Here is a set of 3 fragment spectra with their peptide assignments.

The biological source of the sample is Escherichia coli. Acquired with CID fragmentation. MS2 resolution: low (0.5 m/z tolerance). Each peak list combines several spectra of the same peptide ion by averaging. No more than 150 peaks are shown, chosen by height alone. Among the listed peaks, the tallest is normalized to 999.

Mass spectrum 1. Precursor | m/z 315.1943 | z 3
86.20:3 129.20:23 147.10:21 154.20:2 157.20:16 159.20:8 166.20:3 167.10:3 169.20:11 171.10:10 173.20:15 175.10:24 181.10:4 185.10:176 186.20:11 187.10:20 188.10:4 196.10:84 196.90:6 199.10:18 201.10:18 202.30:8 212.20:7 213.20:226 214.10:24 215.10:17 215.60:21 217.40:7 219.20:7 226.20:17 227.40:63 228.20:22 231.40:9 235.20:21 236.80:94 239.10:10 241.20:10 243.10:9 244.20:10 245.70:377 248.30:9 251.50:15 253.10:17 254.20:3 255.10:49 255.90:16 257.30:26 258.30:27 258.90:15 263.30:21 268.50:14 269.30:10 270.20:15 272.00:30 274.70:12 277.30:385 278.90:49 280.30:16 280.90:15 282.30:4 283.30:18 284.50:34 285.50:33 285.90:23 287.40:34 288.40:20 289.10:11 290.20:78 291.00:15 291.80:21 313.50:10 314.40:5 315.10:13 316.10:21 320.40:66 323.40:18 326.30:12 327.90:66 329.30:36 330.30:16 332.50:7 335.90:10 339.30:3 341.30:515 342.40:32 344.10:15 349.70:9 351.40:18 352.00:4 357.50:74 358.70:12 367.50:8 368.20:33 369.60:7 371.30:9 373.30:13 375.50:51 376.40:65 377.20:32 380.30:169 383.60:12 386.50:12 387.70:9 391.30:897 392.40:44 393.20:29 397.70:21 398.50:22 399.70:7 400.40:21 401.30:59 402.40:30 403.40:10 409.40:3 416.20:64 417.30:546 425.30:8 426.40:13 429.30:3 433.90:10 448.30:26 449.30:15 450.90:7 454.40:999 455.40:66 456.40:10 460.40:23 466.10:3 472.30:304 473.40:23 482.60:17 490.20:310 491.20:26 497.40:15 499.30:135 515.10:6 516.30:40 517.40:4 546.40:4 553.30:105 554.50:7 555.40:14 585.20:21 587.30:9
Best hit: RALIVTDR
Estimated confidence: 0.99
Source protein: Bifunctional aldehyde-alcohol dehydrogenase AdhE (adhE, P0A9Q7); Protein positions: 481-488; Stretches of unproven order: R1-L3
Assigned peaks:
mz,ion
454.40,b4
391.30,y3
341.30,b3
277.30,b5++
245.70,y4++
490.20,y4
553.30,b5
236.80,y4-H2O++
196.10,y3++
290.20,y2
455.40,b4 iso1
392.40,y3 iso1
491.20,y4 iso1
175.10,y1
129.20,a1

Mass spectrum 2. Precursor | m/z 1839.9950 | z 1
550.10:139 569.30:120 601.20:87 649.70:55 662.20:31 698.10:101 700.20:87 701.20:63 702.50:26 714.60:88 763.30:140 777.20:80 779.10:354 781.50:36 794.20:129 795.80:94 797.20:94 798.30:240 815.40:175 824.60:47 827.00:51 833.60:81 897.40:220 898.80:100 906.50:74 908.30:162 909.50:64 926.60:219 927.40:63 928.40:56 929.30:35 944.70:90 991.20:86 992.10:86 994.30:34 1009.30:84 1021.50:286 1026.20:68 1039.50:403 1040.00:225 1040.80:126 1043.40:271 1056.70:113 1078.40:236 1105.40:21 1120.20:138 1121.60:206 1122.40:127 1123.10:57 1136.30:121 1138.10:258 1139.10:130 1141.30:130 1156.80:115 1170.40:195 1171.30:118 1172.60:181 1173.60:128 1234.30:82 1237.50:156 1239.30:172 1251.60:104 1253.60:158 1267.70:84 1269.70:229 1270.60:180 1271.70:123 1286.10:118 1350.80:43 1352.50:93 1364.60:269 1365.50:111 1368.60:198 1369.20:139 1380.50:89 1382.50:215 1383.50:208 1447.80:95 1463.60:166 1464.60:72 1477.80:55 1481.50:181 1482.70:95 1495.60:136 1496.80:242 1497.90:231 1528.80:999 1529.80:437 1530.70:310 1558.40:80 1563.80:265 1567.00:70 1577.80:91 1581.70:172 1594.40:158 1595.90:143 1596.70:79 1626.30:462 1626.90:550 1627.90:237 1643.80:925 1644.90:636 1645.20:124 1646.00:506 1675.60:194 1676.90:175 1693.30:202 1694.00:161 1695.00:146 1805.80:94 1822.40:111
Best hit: VPDIGADEVEITEILVK
Estimated confidence: 0.99
Source protein: Dihydrolipoyllysine-residue acetyltransferase component of pyruvate dehydrogenase complex (aceF, P06959); Protein positions: 7-23; Stretches of unproven order: V1-P2, I4-D7, V9-E10, I11-T12, L15-K17
Assigned peaks:
mz,ion
1528.80,y14
1643.80,y15
1644.90,y15 iso1
1626.90,y15-NH3
1529.80,y14 iso1
779.10,b8-H2O
1043.40,y9
1627.90,y15-NH3 iso1
1368.60,b13
1172.60,y10
1481.50,b14
815.40,y7
1463.60,b14-H2O
1173.60,y10 iso1
1482.70,b14 iso1
797.20,b8
601.20,y5
1464.60,b14-H2O iso1

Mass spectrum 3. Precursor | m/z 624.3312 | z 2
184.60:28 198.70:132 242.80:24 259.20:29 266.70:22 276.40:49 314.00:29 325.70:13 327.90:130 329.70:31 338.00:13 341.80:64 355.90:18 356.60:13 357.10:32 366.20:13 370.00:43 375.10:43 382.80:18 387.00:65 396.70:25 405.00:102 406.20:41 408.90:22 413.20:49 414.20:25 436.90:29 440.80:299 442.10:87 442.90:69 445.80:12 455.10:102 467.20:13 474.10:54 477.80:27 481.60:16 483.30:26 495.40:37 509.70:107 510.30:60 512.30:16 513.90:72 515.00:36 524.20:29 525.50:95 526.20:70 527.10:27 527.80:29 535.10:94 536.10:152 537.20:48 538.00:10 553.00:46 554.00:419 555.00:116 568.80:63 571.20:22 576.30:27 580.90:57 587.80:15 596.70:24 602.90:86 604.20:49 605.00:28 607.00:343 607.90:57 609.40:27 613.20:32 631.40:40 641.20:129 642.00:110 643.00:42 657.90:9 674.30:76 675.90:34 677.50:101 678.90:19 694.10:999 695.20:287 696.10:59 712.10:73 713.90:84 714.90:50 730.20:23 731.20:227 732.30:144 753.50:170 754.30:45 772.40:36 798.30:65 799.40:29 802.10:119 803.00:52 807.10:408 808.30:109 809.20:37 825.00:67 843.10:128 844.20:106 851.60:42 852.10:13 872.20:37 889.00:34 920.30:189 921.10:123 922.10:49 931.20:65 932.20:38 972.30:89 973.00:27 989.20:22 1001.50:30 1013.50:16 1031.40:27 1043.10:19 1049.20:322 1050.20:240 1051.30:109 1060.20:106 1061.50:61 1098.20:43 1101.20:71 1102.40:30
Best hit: VVELISAMEEK
Estimated confidence: 0.99
Source protein: Large ribosomal subunit protein bL12 (rplL, P0A7K2); Protein positions: 20-30; Stretches of unproven order: none
Assigned peaks:
mz,ion
694.10,y6
554.00,b5
807.10,y7
607.00,y5
1049.20,y9
440.80,b4
695.20,y6 iso1
1050.20,y9 iso1
920.30,y8
536.10,y4 or b5-H2O
198.70,b2
327.90,b3
641.20,b6
843.10,b8
555.00,b5 iso1
405.00,y3
972.30,b9
712.10,b7
1101.20,b10
607.90,y5 iso1